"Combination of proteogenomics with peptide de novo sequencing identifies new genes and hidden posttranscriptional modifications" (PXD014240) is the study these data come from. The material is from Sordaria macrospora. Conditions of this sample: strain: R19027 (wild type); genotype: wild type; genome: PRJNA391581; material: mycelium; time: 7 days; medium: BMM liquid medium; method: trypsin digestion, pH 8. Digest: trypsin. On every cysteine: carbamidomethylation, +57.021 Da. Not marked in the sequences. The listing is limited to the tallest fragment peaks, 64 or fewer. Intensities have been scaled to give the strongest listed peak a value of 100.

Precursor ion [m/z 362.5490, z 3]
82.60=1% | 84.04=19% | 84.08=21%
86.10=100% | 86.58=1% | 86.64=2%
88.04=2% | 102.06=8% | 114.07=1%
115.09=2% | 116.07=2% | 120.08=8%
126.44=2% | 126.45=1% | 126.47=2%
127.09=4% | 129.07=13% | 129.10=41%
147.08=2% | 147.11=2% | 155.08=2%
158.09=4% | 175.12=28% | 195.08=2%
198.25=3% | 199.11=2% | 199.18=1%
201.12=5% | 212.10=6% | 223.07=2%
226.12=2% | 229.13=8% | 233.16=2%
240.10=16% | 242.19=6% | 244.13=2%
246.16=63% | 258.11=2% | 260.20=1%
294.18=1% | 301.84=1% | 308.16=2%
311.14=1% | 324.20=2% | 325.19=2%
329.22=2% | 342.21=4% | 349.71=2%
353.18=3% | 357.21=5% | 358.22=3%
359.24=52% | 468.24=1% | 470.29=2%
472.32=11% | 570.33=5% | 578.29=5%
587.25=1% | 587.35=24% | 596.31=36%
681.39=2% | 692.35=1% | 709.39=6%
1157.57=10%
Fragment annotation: imm. L/I at 86.10, y2 at 246.16, y3 at 359.24, b5-H2O at 596.31, y1 at 175.12, y5 at 587.35, imm. K-NH3 at 84.08, imm. E-H2O at 84.04, b2-H2O at 240.10, y4 at 472.32, y2-NH3 at 229.13, a1 at 102.06, b6-H2O at 709.39, int LK at 242.19, int LKD at 357.21, y5-NH3 at 570.33, y3-NH3 at 342.21, y1-NH3 at 158.09, b3-H2O at 353.18, y6^2 at 358.22, imm. D at 88.04, int KD at 244.13, b2 at 258.11, y8-NH3^2 at 470.29, y6-NH3^2 at 349.71, y5^2 at 294.18
Candidates, best first:
1. EQLKDLLAR (very high, 99%)
Elemental formula: C47H84N14O15
Monoisotopic mass: 1084.6241 Da
Intensity explained: 75%
Cleavages seen: 7 of 8
Measured neutral mass: 1084.625 Da